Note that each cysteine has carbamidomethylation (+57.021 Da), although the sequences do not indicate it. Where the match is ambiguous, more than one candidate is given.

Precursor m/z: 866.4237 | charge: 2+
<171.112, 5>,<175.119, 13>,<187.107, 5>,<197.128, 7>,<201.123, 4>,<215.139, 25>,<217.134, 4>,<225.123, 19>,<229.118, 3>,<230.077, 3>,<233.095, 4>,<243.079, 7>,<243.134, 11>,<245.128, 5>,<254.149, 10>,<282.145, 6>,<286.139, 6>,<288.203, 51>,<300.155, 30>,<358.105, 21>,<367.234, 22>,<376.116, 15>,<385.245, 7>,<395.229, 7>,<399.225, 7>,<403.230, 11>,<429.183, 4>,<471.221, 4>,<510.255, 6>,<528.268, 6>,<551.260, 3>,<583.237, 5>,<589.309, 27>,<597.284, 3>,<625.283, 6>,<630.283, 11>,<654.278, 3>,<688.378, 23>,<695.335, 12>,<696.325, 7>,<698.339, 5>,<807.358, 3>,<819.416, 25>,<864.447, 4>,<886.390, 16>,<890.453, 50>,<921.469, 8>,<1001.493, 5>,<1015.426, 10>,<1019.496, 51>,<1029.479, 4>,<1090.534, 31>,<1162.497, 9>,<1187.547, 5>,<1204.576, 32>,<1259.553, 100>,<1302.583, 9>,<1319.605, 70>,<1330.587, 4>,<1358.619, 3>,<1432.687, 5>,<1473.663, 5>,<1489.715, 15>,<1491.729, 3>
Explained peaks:
mz,ion
175.119,y1
288.203,y2
403.230,y3
589.309,y4
688.378,y5
819.416,y6
890.453,y7
1019.496,y8
510.255,y8++
1090.534,y9
1204.576,y10
1319.605,y11
1432.687,y12
1489.715,y13
243.134,b2
300.155,b3
528.268,b5
1001.493,y8-H2O
1187.547,y10-NH3
1302.583,y11-NH3
225.123,b2-H2O
282.145,b3-H2O
395.229,b4-H2O
625.283,b6-NH3
695.335,b7-H2O
696.325,b7-NH3
215.139,a2
171.112,internal LG
201.123,internal ID-CO
229.118,internal ID
230.077,internal DN
286.139,internal GID
399.225,internal LGID
Sequences that fit:
#1 ELGIDNAEAMVWDLR (0.99)
Share of listed intensity explained: 65% | Cleavages seen: 13 of 14 | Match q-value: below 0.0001 | Protein's organism: Aquifex aeolicus | Neutral mass: 1730.833 Da | Order not shown by the fragments: E1-L2
Likely also present: EMDVPFEGMFSTMGR [z=2] - b3 376.116, y5 551.260, y8 886.390, y9 1015.426, y10 1162.497, y11 1259.553, y12 1358.619

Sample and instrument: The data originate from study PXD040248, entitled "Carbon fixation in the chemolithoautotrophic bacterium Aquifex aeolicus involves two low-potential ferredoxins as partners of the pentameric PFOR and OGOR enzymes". Sampled organism(s): Aquifex aeolicus. Conditions of this sample: strain: VF5; material: cells; medium: SME mineral medium with thiosulfate under H2/CO2; time: late exponential phase; extract: total protein extract (5% SDS), S-Trap digestion. Protein cleavage by trypsin. Run on Q Exactive, fragmented with HCD.